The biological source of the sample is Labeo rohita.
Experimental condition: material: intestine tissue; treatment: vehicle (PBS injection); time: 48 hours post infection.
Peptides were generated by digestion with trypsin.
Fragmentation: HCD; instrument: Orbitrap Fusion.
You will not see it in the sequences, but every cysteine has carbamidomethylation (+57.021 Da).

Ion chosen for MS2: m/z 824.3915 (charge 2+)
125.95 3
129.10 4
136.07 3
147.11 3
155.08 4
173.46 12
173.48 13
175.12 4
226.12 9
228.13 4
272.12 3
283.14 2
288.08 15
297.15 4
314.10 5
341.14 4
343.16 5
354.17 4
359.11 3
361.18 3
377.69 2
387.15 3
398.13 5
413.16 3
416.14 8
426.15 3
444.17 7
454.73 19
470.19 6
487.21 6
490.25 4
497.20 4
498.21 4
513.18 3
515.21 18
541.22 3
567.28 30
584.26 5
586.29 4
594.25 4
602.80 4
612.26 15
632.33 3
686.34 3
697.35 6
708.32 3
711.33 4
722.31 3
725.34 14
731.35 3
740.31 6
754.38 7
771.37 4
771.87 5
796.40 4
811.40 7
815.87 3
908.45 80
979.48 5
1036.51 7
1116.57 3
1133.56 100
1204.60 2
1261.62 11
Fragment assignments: 175.12 is y1 +R; 361.18 is y3 +GE; 586.29 is y6 +GPA; 754.38 is y8 +PA; 811.40 is y9 +G; 908.45 is y10 +P; 454.73 is y10^2; 979.48 is y11 +A; 490.25 is y11^2; 1036.51 is y12 +G; 1133.56 is y13 +P; 567.28 is y13^2; 1204.60 is y14 +A; 602.80 is y14^2; 1261.62 is y15 +G; 288.08 is b3 +DGD; 387.15 is b4 +V; 444.17 is b5 +G; 515.21 is b6 +A; 612.26 is b7 +P; 740.31 is b9 +GA; 426.15 is b5-H2O; 497.20 is b6-H2O; 594.25 is b7-H2O; 722.31 is b9-H2O; 487.21 is a6; 815.87 is precursor-NH3^2; 155.08 is PG internal; 226.12 is GAP internal; 228.13 is VGA internal; 272.12 is GDV internal; 283.14 is GAPG internal; 297.15 is APGA internal; 343.16 is DVGA internal
Best candidate: DGDVGAPGAPGPAGPAGER, 0.99
Mods: none; Error: +2.2 ppm; Intensity explained: 74%; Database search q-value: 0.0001; Measured neutral mass: 1646.768 Da; Stretches of unproven order: D1-D3, P12-A13, G14-A16, G17-E18